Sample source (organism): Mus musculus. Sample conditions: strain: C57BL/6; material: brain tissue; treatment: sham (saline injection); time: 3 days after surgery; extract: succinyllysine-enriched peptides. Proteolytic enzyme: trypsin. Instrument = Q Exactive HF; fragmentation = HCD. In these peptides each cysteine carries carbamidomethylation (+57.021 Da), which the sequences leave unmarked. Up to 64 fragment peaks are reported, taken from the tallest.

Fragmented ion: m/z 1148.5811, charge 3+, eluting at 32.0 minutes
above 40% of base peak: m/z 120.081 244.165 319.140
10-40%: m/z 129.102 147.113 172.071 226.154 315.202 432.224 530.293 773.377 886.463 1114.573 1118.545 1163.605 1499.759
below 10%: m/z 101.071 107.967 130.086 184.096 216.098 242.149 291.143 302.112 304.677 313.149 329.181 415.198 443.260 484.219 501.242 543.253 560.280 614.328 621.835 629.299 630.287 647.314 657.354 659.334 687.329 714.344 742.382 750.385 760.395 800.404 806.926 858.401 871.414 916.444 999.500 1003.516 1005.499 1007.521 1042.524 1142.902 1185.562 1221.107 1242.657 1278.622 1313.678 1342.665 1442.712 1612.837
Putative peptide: NGFIQSLKDDPSQSTNVLGEAKK(succ)LNESQAPK - strong, 95%
Mods: succinylation on K23 | Elemental formula: C147H239N41O54 | Monoisotopic mass: 3442.7216 Da | Precursor mass error: -0.0 ppm | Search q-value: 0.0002 | From protein: Immunoglobulin G-binding protein A (spa, P38507) | Organism: Staphylococcus aureus | Measured neutral mass: 3442.721 Da | Residues the ladder does not order: N1-G2, P11-Q13, S14-V17, G19-E20
Fragment assignments:
101.071  Q immonium
120.081  F immonium
129.102  y1-H2O
130.086  y1-NH3
147.113  y1
172.071  b2
216.098  int(QS)
226.154  y2-H2O
242.149  int(IQ)
244.165  y2
291.143  a3
302.112  b3-NH3
313.149  int(PSQ)
315.202  y3
319.140  b3
329.181  int(IQS)
415.198  b4-NH3
432.224  b4
443.260  y4
530.293  y5
543.253  b5-NH3
560.280  b5
621.835  y10^2
629.299  b6-H2O
630.287  b6-NH3
647.314  b6
657.354  y11^2
659.334  y6
742.382  b7-H2O
750.385  y13^2
760.395  b7
773.377  y7
806.926  y14^2
858.401  b16-NH3^2
886.463  y8
916.444  b17^2
1003.516  b9
1007.521  y18^2
1114.573  y9
1118.545  b10
1142.902  p-NH3^3
1163.605  y21^2
1221.107  y22^2
1242.657  y10
1278.622  y23^2
1342.665  y24^2
1442.712  y26^2
1499.759  y13
1612.837  y14